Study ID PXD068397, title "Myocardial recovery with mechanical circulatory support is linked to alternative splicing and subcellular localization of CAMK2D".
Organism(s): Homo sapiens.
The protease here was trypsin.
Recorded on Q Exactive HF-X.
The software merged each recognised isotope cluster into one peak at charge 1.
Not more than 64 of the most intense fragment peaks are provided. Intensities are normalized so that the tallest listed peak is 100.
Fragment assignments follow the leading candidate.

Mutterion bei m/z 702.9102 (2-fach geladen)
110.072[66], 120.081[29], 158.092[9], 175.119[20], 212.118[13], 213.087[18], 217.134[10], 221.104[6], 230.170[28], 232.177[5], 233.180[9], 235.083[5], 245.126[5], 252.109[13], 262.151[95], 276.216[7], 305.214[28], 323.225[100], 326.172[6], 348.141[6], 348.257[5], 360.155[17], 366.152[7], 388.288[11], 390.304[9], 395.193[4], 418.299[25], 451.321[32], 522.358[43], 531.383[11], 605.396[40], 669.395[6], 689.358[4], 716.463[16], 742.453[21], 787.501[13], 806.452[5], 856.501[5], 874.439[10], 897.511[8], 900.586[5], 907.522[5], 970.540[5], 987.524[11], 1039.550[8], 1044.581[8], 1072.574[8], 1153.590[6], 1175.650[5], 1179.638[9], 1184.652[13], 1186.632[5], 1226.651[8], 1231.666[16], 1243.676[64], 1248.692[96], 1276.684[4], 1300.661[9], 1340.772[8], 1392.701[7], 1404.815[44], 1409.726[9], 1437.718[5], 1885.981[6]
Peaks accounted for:
158.092	y1-17
175.119	y1
245.126	y2-17
262.151	y2
305.214	tag ion
360.155	y3-17
390.304	a1
418.299	b1
531.383	b2
689.358	y6
716.463	b4
787.501	b5
874.439	y8
900.586	b6
987.524	y9
1404.815	precursor
Putative peptide: [TMTpro]-LLGQALQDSR - 0.99
Formula: C54[13C]7H106N16[15N]2O19; Cleavages seen: 7 of 9; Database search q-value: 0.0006; Specificity: one end was not made by the enzyme